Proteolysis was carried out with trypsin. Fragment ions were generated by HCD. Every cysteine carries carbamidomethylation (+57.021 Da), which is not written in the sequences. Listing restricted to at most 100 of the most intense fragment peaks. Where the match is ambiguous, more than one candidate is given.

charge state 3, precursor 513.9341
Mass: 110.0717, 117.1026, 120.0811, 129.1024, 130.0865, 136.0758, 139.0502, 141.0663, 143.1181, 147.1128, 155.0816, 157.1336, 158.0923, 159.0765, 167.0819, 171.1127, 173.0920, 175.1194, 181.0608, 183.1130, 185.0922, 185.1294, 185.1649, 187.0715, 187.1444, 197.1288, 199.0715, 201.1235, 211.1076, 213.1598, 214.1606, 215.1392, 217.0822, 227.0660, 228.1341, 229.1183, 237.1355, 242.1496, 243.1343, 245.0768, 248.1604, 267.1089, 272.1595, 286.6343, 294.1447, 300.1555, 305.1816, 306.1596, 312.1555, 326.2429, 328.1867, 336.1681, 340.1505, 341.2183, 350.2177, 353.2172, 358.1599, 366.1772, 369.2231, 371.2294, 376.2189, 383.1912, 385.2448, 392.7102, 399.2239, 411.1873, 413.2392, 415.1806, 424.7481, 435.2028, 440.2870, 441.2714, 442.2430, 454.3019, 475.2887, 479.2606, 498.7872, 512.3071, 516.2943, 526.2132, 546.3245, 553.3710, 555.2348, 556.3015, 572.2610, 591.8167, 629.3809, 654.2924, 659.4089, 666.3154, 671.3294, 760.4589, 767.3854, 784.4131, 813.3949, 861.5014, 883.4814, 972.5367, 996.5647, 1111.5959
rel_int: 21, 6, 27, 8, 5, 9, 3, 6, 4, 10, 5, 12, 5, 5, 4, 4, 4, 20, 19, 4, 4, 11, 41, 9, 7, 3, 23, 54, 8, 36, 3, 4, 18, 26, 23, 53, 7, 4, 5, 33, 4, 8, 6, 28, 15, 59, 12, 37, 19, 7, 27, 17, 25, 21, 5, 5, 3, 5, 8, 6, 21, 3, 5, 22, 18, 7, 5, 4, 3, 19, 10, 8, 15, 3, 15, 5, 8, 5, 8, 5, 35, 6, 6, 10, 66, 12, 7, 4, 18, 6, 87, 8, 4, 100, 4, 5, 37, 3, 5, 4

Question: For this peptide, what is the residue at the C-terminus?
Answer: Residue: arginine (R).

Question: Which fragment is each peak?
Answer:
  175.1194 y(1)
  306.1596 y(2)
  435.2028 y(3)
  572.2610 y(4)
  286.6343 y(4)²⁺
  671.3294 y(5)
  336.1681 y(5)²⁺
  784.4131 y(6)
  392.7102 y(6)²⁺
  883.4814 y(7)
  442.2430 y(7)²⁺
  996.5647 y(8)
  498.7872 y(8)²⁺
  1111.5959 y(9)
  556.3015 y(9)²⁺
  591.8167 y(10)²⁺
  245.0768 b(2)
  358.1599 b(3)
  158.0923 y(1)-NH3
  555.2348 y(4)-NH3
  767.3854 y(6)-NH3
  227.0660 b(2)-H2O
  340.1505 b(3)-H2O
  411.1873 b(4)-H2O
  526.2132 b(5)-H2O
  217.0822 a(2)
  157.1336 int LA-CO
  159.0765 int AD-CO
  185.1294 int LA
  185.1649 int LV-CO
  187.0715 int AD
  201.1235 int DL-CO
  213.1598 int LV
  229.1183 int DL
  237.1355 int VH
  267.1089 int HE
  300.1555 int DLA
  326.2429 int LVI
  328.1867 int DLV
  350.2177 int IVH
  366.1772 int VHE
  399.2239 int ADLV
  413.2392 int LADL
  415.1806 int DLAD
  441.2714 int DLVI
  479.2606 int IVHE
  110.0717 Imm-H
  214.1606 int LV 13C

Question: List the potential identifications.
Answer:
* EDLADLVIVHEMR | 99%

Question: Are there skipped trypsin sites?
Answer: It has none.

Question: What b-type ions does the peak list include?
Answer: b2 and b3.

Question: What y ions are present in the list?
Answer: y1, y2, y3, y4, y5, y6, y7, y8, y9 and y10.

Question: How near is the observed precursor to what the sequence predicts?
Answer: Using the theoretical m/z of 513.9327, one obtains an error of +2.7 ppm.